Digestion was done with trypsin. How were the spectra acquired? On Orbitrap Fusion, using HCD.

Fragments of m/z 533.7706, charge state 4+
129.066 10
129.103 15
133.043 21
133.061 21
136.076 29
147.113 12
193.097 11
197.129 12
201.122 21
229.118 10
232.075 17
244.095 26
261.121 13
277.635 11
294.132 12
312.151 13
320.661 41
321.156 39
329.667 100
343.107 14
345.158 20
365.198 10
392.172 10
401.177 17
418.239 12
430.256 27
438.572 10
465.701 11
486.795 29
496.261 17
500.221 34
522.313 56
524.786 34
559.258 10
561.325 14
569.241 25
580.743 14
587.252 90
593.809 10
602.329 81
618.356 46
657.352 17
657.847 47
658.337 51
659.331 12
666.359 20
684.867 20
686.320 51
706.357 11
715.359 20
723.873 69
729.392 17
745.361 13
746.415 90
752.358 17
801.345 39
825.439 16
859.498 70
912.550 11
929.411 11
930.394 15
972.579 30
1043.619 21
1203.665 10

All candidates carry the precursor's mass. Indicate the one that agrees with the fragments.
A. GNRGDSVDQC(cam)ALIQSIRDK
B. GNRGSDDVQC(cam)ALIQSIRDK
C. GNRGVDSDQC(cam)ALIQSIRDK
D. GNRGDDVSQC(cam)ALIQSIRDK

The answer is GNRGDSVDQC(cam)ALIQSIRDK, option A. Matched b and y ions per candidate: 22 for A, 20 for B, 20 for C and 19 for D.

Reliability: confident, 99%
Annotation:
y1-H2O 129.10
immonium C(cam) 133.04
y1 147.11
b4++ 193.10
SI internal 201.12
C(cam)A internal 232.08
DQ internal 244.10
b6++ 294.13
C(cam)AL internal 345.16
y6-NH3++ 365.20
b8-H2O++ 392.17
b8++ 401.18
y3 418.24
y7++ 430.26
y8++ 486.80
b5 500.22
y9++ 522.31
a6 559.26
b6-H2O 569.24
b11++ 580.74
b6 587.25
y10-NH3++ 593.81
y10++ 602.33
y5 618.36
y11-H2O++ 657.35
y11-NH3++ 657.85
y11++ 666.36
b7 686.32
y12-NH3++ 715.36
y12++ 723.87
y6-NH3 729.39
y6 746.42
b8 801.35
y7 859.50
b9 929.41
y8 972.58
y9 1043.62